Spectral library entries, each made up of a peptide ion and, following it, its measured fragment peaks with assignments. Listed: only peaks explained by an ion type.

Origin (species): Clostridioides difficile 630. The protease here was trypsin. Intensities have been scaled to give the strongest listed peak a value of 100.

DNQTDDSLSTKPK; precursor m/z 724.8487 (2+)
442.156 2 b4-17
560.339 7 y5
760.456 39 y7
875.482 20 y8
990.511 32 y9
1091.552 78 y10
1333.656 34 y12
1448.685 100 parent
How sure: 0.99